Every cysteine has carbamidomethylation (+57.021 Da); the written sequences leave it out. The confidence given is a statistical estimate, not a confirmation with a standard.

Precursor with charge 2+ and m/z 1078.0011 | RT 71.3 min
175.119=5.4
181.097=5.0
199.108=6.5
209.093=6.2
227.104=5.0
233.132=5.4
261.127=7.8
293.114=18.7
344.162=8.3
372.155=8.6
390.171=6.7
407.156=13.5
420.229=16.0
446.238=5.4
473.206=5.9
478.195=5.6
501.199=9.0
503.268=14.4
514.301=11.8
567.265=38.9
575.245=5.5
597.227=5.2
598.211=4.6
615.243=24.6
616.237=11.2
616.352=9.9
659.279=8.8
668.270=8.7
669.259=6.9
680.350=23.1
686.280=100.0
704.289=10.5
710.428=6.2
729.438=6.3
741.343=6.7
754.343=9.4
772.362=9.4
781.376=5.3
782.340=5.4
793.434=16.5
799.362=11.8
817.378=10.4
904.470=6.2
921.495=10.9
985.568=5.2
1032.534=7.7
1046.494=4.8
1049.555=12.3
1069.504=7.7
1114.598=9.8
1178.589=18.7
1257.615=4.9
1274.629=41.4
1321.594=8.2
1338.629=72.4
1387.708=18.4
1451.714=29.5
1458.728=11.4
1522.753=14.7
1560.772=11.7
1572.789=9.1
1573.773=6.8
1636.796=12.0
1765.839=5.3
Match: EPYENAICEQQLIM[Oxidation]CIK (confident, 99%)
Elemental formula: C91H147N23O31S3
Calculated mass: 2153.9795 Da
Precursor mass error: +3.8 ppm
Peak labels: {"199.108": "a2", "209.093": "b2-H2O", "227.104": "b2", "233.132": "internal-PY-CO", "261.127": "internal-PY", "293.114": "internal-YE", "372.155": "b3-H2O", "390.171": "b3", "407.156": "internal-YEN", "420.229": "y3", "478.195": "internal-YENA", "501.199": "b4-H2O", "503.268": "y4-CH4SO", "567.265": "y4", "575.245": "internal-PYENA", "615.243": "b5-H2O", "616.352": "y5-CH4SO", "680.350": "y5", "686.280": "b6-H2O", "704.289": "b6", "729.438": "y6-CH4SO", "793.434": "y6", "799.362": "b7-H2O", "817.378": "b7", "904.470": "y7-NH3", "921.495": "y7", "1032.534": "y8-NH3", "1049.555": "y8", "1114.598": "y9-CH4SO", "1178.589": "y9", "1274.629": "y10-CH4SO", "1321.594": "y10-NH3", "1338.629": "y10", "1387.708": "y11-CH4SO", "1451.714": "y11", "1522.753": "y12", "1572.789": "y13-CH4SO", "1636.796": "y13", "1765.839": "y14"}

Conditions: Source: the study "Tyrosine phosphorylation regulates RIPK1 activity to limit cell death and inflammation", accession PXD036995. Taxon: Homo sapiens. Recorded for this sample: strain: HEK293T; material: cells; genotype: overexpression of Flag-tagged human RIPK1; treatment: anti-Flag pull-down of Flag-RIPK1; extract: anti-Flag immunoprecipitate, in-gel tryptic digest. Enzymatic digestion was performed using trypsin. Fragmentation: HCD; instrument: Orbitrap Fusion.